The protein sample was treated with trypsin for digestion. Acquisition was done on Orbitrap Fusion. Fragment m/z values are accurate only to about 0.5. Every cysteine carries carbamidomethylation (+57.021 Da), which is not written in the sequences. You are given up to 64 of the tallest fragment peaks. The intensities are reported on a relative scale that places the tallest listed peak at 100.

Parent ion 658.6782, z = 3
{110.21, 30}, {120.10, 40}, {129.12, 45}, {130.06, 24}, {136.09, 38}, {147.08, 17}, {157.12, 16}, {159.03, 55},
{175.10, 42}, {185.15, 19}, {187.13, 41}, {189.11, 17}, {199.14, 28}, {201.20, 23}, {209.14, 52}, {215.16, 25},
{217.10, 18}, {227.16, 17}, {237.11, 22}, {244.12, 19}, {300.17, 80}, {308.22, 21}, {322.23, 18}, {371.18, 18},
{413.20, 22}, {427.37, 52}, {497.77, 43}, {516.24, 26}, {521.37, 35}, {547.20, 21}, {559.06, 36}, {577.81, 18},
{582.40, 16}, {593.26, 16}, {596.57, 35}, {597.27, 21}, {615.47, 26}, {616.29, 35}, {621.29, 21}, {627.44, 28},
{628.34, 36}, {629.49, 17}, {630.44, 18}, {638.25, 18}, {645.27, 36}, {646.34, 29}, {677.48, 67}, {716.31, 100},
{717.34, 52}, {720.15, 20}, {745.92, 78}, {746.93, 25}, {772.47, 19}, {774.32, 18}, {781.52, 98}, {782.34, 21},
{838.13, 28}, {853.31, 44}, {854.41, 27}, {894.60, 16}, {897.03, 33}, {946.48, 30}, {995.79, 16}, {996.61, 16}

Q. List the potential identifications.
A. ADLIAHVTNWHAEVLER
Probability: 0.99

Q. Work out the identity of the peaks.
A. 110.21: Imm-H | 157.12: y1-H2O | 159.03: Imm-W | 175.10: y1 | 187.13: b2 | 209.14: y3 2+ | 300.17: b3 | 413.20: b4 | 427.37: y7 2+ | 497.77: y12 3+ | 516.24: y4 | 521.37: y13 3+ | 559.06: y14 3+ | 593.26: a6 | 621.29: b6 | 645.27: y5 | 677.48: y11 2+ | 716.31: y6 | 717.34: y6 iso1 | 745.92: y12 2+ | 772.47: y13-H2O 2+ | 781.52: y13 2+ | 838.13: y14 2+ | 853.31: y7 | 854.41: y7 iso1 | 894.60: y15 2+

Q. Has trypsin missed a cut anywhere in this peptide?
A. No.